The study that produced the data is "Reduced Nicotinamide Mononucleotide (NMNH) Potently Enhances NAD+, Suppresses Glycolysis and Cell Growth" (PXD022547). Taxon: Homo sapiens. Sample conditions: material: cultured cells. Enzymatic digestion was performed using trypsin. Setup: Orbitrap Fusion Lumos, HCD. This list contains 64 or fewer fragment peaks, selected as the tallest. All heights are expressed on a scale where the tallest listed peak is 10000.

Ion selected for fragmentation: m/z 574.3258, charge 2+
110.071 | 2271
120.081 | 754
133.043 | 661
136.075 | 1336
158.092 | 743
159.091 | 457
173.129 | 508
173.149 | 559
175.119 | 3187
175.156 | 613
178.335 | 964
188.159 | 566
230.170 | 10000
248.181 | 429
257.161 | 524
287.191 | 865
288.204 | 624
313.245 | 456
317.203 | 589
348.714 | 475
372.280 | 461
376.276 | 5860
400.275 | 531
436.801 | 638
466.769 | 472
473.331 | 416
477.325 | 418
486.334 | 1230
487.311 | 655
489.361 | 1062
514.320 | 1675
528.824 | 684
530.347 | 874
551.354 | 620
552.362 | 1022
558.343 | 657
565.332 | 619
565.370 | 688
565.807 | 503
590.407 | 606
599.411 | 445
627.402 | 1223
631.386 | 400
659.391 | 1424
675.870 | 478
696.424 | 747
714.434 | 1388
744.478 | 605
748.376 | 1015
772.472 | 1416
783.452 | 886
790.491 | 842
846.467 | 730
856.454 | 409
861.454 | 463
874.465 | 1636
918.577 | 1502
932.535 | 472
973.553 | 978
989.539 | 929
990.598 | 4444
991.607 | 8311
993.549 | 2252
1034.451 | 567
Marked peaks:
- imm. C(cam), 133.043
- y1-NH3, 158.092
- y1, 175.119
- whole tag, 230.170
- y2-NH3, 257.161
- b1, 287.191
- a2, 372.280
- b2, 400.275
- b3, 514.320
- p-NH3^2, 565.807
- a4, 599.411
- b4, 627.402
- b5-H2O, 696.424
- b5, 714.434
- y6, 748.376
- a6, 846.467
- b6-H2O, 856.454
- y7, 861.454
- b6, 874.465
Peptide candidates: {"[TMT6plex]-GINLSC[Carbamidomethyl]VR": "99%"}
Theoretical neutral mass: 1146.6382 Da
Error: -1.0 ppm
Matched intensity: 34%
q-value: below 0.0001